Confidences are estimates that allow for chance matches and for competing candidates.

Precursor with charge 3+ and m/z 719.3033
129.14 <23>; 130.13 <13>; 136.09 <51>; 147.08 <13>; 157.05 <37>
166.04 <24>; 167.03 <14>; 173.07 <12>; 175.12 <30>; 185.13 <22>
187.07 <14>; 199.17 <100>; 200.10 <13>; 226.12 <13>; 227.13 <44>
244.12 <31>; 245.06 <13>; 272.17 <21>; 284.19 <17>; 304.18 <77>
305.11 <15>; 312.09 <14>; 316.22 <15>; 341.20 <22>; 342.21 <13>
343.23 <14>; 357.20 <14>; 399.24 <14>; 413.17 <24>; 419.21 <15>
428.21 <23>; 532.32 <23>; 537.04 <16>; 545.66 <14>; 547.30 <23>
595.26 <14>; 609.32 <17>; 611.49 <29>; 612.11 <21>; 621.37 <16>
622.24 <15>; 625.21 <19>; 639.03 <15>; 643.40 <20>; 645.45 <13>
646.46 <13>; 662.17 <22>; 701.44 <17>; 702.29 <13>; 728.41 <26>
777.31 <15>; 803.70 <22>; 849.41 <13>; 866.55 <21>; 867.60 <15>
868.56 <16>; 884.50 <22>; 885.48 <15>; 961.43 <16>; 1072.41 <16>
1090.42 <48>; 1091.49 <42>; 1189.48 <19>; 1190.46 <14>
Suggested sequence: LLPEGEETVES[Phospho]DDDKDER
Assignment confidence: 99%
Modifications: phosphorylation on S11 | Formula: C84H135N22O42P | Error: +1.8 ppm | Share of listed intensity explained: 37% | Protein: UPF0690 protein C1orf52 homolog (Q9CWU4) | Observed mass: 2154.888 Da | Residues the ladder does not order: P3-D12
Peak identities:
175.12,y1 +R
304.18,y2 +E
419.21,y3 +D
547.30,y4 +K
662.17,y5 +D
777.31,y6 +D
227.13,b2 +LL
157.05,y1-H2O
961.43,y8-H3PO4
1090.42,y9-H3PO4
1189.48,y10-H3PO4
621.37,b6-H2O
199.17,a2
1091.49,y9-H3PO4 isotope
1190.46,y10-H3PO4 isotope

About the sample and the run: Sample: Mus musculus. Acquired on Orbitrap Fusion Lumos. Low-resolution MS/MS; allow 0.5 m/z on fragment masses.